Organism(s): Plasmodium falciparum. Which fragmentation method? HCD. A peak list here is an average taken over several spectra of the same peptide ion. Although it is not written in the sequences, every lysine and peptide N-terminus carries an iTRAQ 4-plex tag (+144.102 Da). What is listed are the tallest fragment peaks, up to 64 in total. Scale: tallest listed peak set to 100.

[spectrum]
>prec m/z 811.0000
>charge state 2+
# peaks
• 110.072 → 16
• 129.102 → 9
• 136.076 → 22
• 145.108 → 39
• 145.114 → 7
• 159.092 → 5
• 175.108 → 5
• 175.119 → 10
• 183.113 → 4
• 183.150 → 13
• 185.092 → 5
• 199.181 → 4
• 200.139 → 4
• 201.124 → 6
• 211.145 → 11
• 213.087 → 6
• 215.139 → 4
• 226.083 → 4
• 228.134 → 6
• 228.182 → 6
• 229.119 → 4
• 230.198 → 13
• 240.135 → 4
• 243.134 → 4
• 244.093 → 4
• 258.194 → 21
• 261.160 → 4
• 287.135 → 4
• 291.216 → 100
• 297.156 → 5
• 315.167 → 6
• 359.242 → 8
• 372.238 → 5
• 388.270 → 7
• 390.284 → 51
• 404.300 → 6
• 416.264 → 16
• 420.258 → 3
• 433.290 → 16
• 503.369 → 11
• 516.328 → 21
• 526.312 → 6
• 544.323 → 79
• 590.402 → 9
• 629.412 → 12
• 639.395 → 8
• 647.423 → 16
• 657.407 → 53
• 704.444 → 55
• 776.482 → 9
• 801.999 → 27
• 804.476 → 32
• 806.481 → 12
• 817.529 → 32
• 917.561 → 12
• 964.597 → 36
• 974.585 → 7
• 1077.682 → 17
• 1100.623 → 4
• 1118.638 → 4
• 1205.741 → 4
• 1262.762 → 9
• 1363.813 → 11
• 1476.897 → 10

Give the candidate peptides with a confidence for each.
1. LTGQLFLGGSIVK | near certain

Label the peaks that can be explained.
* 145.108 = whole tag
* 183.113 = int SI-H2O
* 201.124 = int SI
* 228.134 = int LGG
* 230.198 = a1+
* 258.194 = b1+
* 261.160 = int LF
* 287.135 = int TGQ
* 291.216 = y1+
* 315.167 = int LGGS
* 359.242 = b2+
* 388.270 = a3+
* 390.284 = y2+
* 416.264 = b3+
* 503.369 = y3+
* 516.328 = a4+
* 526.312 = b4-H2O+
* 544.323 = b4+
* 590.402 = y4+
* 629.412 = y5-H2O+
* 639.395 = b5-H2O+
* 647.423 = y5+
* 657.407 = b5+
* 704.444 = y6+
* 776.482 = a6+
* 801.999 = parent-H2O++
* 804.476 = b6+
* 817.529 = y7+
* 917.561 = b7+
* 964.597 = y8+
* 974.585 = b8+
* 1077.682 = y9+
* 1100.623 = b10-H2O+
* 1118.638 = b10+
* 1205.741 = y10+
* 1262.762 = y11+
* 1363.813 = y12+

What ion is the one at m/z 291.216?
The signal at m/z 291.216 is annotated y1+: the last residue (K), charge 1+.

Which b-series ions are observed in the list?
b1, b2, b3, b4, b5, b6, b7, b8 and b10.

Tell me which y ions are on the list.
y1, y2, y3, y4, y5, y6, y7, y8, y9, y10, y11 and y12.